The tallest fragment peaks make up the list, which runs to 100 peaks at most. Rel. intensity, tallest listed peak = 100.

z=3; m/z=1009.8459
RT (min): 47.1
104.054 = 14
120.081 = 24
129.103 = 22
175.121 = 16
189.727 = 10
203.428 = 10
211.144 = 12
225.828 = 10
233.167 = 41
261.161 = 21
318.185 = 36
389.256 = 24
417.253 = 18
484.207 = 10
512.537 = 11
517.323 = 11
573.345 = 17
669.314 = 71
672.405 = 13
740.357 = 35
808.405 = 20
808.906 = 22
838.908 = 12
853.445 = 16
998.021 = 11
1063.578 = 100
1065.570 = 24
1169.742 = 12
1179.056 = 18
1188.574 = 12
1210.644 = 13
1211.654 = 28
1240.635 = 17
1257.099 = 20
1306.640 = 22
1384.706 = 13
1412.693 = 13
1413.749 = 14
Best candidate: FIGVVGVGGPNTSMNNAAMFPLLAPMEHR
Posterior probability: 0.90
Error: +7.6 ppm
Explained intensity: 60%
Cleavages seen: 12 of 28
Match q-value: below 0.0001
Source protein: Acriflavine resistance protein B (C3Y92_12860, A0A4P6HRX9)
Residues the ladder does not order: F1-I2, V5-G6, G8-A17, A18-M19, P21-L22, P25-H28
Fragment annotation: 175.121 y1 +R, 669.314 y5, 740.357 y6 +A, 853.445 y7 +L, 1063.578 y9 +PL, 1210.644 y10 +F, 1412.693 y12 +AM, 261.161 b2 +FI, 318.185 b3 +G, 417.253 b4 +V, 573.345 b6 +VG, 672.405 b7 +V, 233.167 a2, 389.256 a4, 211.144 internal PL, 104.054 immonium M, 120.081 immonium F

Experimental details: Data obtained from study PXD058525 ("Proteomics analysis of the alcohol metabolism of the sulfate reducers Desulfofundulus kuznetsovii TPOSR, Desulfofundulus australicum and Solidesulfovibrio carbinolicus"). The sample: material: cells; genotype: wild type; treatment: electron donor: methanol; dose: 20 mM; medium: sulfate basal medium with cobalt and vitamin B12; time: mid-exponential phase. Digestion: trypsin. Fragmentation: HCD; instrument: Orbitrap Exploris 480.